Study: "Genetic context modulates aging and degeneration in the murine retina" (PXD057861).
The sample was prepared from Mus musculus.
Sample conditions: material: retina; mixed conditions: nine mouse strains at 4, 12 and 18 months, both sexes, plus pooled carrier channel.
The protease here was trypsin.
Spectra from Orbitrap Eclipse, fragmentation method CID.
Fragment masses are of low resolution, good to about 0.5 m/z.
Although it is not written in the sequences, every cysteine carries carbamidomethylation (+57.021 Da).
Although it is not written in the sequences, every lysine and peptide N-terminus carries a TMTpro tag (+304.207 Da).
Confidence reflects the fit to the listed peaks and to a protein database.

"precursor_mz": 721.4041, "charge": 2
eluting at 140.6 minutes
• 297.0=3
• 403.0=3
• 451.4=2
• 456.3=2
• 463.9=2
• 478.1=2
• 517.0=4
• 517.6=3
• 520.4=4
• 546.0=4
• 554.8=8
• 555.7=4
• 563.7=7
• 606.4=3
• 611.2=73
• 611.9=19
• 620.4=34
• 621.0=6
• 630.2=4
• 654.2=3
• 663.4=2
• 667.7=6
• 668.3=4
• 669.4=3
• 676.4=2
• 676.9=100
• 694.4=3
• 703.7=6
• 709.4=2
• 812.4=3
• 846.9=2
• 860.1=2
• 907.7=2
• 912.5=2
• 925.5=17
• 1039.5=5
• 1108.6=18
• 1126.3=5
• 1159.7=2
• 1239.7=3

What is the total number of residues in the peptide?
It has 11 residues.

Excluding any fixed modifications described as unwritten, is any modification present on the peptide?
No modification to report.

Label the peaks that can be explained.
403.0 (y4), 812.4 (b4), 925.5 (b5), 1039.5 (b7), 1126.3 (b8), 1239.7 (b9), 1108.6 (b8-H2O)

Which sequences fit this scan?
FSSWIGGSILA [near certain]